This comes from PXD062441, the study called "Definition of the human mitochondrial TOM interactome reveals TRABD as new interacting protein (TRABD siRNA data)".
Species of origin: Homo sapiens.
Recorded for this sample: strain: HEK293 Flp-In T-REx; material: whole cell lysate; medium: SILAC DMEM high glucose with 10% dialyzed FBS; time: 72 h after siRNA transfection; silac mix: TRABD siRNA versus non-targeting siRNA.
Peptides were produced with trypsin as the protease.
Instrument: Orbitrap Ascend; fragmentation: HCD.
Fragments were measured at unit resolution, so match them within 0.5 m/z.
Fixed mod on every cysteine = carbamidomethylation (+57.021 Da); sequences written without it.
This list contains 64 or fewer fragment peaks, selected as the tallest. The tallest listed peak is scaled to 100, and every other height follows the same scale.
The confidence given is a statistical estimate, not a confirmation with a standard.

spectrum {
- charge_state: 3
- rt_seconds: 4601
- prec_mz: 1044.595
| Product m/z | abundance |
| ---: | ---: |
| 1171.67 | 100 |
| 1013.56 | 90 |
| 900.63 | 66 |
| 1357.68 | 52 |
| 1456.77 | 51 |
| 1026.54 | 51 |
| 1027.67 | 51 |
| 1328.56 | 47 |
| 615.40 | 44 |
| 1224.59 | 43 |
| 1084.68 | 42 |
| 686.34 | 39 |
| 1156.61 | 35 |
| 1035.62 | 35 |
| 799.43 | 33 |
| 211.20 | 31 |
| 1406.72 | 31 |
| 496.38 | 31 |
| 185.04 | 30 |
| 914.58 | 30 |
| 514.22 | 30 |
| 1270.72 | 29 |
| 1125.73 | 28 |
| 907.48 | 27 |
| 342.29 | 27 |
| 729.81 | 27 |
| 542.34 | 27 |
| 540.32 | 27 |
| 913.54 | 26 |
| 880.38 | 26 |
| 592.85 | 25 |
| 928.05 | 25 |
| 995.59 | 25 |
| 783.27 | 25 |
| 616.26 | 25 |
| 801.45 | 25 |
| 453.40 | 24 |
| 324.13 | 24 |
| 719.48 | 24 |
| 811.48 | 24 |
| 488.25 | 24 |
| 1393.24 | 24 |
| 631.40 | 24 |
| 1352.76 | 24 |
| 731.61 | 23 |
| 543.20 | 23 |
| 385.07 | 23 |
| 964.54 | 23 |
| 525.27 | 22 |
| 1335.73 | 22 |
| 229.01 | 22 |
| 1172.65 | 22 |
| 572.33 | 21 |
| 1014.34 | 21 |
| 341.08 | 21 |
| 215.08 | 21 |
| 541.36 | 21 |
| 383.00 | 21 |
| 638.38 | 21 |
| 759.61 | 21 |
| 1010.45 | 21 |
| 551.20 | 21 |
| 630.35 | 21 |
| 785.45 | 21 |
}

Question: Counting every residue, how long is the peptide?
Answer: A total of 30 residues.

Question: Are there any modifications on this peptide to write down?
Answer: Yes. What should be reported: a heavy SILAC label on R30.

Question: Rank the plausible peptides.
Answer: GGISNILEELVVQPLLVSVSALTLATETVR[+10.0083] [99%]

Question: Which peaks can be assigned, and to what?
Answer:
- 185.04: y1
- 215.08: b5 2+
- 514.22: y4
- 525.27: b6-NH3
- 542.34: b6
- 615.40: y5
- 638.38: b7-NH3
- 686.34: y6
- 785.45: y15 2+
- 799.43: y7
- 900.63: y8
- 913.54: b9
- 1013.56: y9
- 1026.54: b10
- 1084.68: y10
- 1125.73: b11
- 1171.67: y11
- 1172.65: y11 iso1
- 1224.59: b12
- 1270.72: y12
- 1335.73: b13-NH3
- 1352.76: b13
- 1357.68: y13
- 1456.77: y14

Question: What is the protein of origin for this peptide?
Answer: T-complex protein 1 subunit delta (CCT4, P50991), residues 498 to 527.

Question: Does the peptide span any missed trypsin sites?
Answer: No.